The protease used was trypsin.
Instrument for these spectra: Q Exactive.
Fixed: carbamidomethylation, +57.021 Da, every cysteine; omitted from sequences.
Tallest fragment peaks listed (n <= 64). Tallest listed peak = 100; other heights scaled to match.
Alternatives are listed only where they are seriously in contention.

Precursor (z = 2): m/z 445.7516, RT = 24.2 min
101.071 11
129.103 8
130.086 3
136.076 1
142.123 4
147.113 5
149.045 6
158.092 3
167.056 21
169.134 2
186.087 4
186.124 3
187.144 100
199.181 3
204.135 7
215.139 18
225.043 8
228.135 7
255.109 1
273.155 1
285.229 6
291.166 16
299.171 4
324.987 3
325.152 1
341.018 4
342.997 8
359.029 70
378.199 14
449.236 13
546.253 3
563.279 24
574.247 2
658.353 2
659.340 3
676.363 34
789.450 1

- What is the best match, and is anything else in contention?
  TLLNASSGK (confident)

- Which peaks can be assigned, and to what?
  [(129.103, "y1-H2O"), (130.086, "y1-NH3"), (147.113, "y1"), (158.092, "int NA-CO"), (186.087, "int NA"), (186.124, "y2-H2O"), (187.144, "a2"), (204.135, "y2"), (215.139, "b2"), (228.135, "int LN"), (273.155, "y3-H2O"), (291.166, "y3"), (299.171, "int LNA"), (378.199, "y4"), (449.236, "y5"), (546.253, "y6-NH3"), (563.279, "y6"), (658.353, "y7-H2O"), (659.340, "y7-NH3"), (676.363, "y7"), (789.450, "y8")]

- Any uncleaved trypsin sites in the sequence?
  The peptide contains none.

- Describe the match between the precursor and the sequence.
  The deviation from the calculated m/z of 445.7507 is +2.0 ppm.

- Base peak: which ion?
  mz=187.144; ion=a2; description=the first 2 residues (TL), charge 1+, minus CO